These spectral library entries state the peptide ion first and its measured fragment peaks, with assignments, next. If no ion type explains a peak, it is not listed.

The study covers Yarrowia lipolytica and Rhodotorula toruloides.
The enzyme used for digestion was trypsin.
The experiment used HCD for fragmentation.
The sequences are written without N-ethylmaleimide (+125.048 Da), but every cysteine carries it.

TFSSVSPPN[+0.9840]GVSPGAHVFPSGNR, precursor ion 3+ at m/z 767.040
157.096 4 int GV
185.091 3 int SP
221.127 11 a2
249.122 8 b2
310.138 5 int PPN[+0.9840]
405.175 5 b4-H2O
504.244 5 b5-H2O
530.265 7 y5
569.789 3 y11^2
591.276 3 b6-H2O
613.303 3 y12^2
677.334 7 y6
691.351 11 y14^2
748.864 15 y15^2
776.402 3 y7
788.391 3 y16-H2O^2
797.389 28 y16^2
836.911 5 y17-H2O^2
845.916 100 y17^2
880.431 4 y18-H2O^2
889.432 40 y18^2
938.963 3 y19^2
982.479 3 y20^2
1025.999 8 y21^2
1138.570 7 y11
1225.606 5 y12
1381.691 6 y14
1496.721 3 y15
1593.766 6 y16
Match probability: 99%

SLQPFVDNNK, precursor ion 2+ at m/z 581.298
120.080 5 imm. F
129.101 5 y1-H2O
147.111 5 y1
173.127 39 a2
201.122 18 b2
329.181 9 b3
375.196 5 y3
417.210 9 y7^2
459.224 4 int PFVD
472.235 19 y8-H2O^2
490.224 15 y4
572.285 8 p-H2O^2
589.294 8 y5
736.360 7 y6
816.388 6 y7-NH3
833.414 100 y7
944.447 12 y8-NH3
Match probability: 99%

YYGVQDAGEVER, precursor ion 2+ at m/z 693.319
136.075 42 imm. Y
175.118 6 y1
244.092 2 int QD
299.138 59 a2
304.162 4 y2
327.133 25 b2
384.155 32 b3
403.228 7 y3
443.207 5 y8-H2O^2
448.221 3 int YGVQ
452.210 3 y8^2
455.228 12 a4
483.225 4 b4
501.749 2 y9^2
532.276 3 y4
589.294 12 y5
611.792 9 y11^2
660.330 24 y6
775.359 34 y7
885.404 5 y8-H2O
886.389 9 y8-NH3
903.415 70 y8
1002.484 12 y9
1059.504 100 y10
1222.577 6 y11
Match probability: 99%

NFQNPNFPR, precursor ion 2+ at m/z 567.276
120.080 17 imm. F
175.119 9 y1
234.123 62 a2
243.109 15 int QN
262.118 19 b2
272.172 27 y2
276.134 6 int FQ
315.672 7 y5^2
373.151 9 b3-NH3
390.177 23 b3
419.240 6 y3
436.722 6 y7^2
504.222 6 b4
630.336 100 y5
744.379 82 y6
855.413 15 y7-NH3
872.436 81 y7
Match probability: 99%

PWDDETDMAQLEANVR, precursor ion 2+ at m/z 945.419
256.144 32 a2
284.137 42 b2
399.166 37 b3
459.263 28 y4
514.193 40 b4
588.307 42 y5
701.391 41 y6
829.456 48 y7
900.486 69 y8
936.413 40 p-H2O^2
1031.515 48 y9
1146.559 66 y10
1247.607 52 y11
1376.648 46 y12
1606.695 100 y14
Match probability: 99%